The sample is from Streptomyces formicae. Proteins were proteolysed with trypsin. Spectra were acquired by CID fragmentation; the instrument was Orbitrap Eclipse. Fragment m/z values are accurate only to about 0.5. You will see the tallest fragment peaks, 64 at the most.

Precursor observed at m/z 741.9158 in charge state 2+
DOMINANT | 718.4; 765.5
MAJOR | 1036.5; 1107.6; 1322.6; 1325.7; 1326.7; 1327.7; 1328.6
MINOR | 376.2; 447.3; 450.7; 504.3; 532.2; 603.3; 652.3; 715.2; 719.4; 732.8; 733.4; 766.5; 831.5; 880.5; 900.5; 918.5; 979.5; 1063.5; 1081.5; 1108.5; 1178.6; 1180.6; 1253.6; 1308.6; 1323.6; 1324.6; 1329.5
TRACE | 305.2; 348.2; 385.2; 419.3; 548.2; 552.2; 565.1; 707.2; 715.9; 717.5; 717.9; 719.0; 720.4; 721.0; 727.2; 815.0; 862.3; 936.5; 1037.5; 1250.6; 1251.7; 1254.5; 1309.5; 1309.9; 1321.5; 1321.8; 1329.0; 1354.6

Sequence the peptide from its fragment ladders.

The precursor has m/z 741.9158 and charge 2+, which gives a neutral mass of 1481.817 Da.

We read the y series from the C-terminus, starting from water plus a proton (19.018):
y(n) 565.1: +546.1 = tentatively K(+304.21) + N, order unknown
y(n) 652.3: +87.2 = S
y(n) 765.5: +113.2 = L/I
y(n) 880.5: +115.0 = D
y(n) 979.5: +99.0 = V
y(n) 1036.5: +57.0 = G
y(n) 1107.6: +71.1 = A
Mass difference, last y ion to MH+: 375.2 = A with the terminal +304.21

b series (read from the N-terminus; start 1.007, a proton):
b1 376.2: +375.2 = A with the terminal +304.21
b2 447.3: +71.1 = A
b3 504.3: +57.0 = G
b4 603.3: +99.0 = V
b5 718.4: +115.1 = D
b6 831.5: +113.1 = L/I
b7 918.5: +87.0 = S
b8 1081.5: +163.0 = Y
b9 1180.6: +99.1 = V
b10 1308.6: +128.0 = Q
Between the last b ion and the whole peptide (MH+ - H2O): 156.2 = R

Matched peptide: (+304.21)-AAGVDLSYVQR. Calculated mass: 1481.816 Da. The ladders do not distinguish L from I.

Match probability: 99%
Identified fragments: 348.2: a1+; 376.2: b1+; 385.2: y3-NH3+; 419.3: a2+; 447.3: b2+; 504.3: b3+; 548.2: y4-NH3+; 565.1: y4+; 603.3: b4+; 652.3: y5+; 718.4: b5+; 732.8: precursor-H2O++; 765.5: y6+; 766.5: y6+ 13C; 831.5: b6+; 862.3: y7-H2O+; 880.5: y7+; 900.5: b7-H2O+; 918.5: b7+; 979.5: y8+; 1036.5: y9+; 1037.5: y9+ 13C; 1063.5: b8-H2O+; 1081.5: b8+; 1107.6: y10+; 1108.5: y10+ 13C; 1180.6: b9+; 1308.6: b10+; 1309.5: b10+ 13C